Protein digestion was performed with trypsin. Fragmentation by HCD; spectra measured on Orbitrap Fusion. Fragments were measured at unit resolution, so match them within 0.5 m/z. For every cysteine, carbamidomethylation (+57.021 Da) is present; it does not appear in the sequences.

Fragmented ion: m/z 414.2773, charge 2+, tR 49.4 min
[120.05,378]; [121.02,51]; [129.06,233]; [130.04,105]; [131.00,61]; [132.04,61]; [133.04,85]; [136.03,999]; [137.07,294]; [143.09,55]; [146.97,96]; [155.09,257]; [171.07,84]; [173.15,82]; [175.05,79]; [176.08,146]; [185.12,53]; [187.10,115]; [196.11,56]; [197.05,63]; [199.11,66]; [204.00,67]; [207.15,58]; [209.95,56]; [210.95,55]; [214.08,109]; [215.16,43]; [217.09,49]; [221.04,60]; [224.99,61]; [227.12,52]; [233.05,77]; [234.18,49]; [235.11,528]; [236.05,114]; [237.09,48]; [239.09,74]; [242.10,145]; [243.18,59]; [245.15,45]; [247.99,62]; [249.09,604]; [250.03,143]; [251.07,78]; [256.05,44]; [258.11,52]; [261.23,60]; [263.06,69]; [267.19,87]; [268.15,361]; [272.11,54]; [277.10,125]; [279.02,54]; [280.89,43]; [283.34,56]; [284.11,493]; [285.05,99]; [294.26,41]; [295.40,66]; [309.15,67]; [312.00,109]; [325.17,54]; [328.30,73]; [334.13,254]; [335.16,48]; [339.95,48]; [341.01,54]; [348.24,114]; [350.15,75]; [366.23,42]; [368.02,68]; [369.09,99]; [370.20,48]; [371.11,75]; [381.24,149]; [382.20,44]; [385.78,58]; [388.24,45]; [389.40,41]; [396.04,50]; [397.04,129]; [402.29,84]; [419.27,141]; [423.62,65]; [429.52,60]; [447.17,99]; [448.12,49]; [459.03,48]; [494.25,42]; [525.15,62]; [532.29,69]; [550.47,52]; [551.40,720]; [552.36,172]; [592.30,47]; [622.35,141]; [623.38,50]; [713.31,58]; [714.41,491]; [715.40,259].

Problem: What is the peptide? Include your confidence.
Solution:
1. LYGLLLK(+8) - 0.99

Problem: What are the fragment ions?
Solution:
136.03 → imm(Y)
155.09 → y1+
249.09 → a2+
268.15 → y2+
277.10 → b2+
334.13 → b3+
381.24 → y3+
382.20 → y3+ isotope
447.17 → b4+
551.40 → y5+
552.36 → y5+ isotope
714.41 → y6+
715.40 → y6+ isotope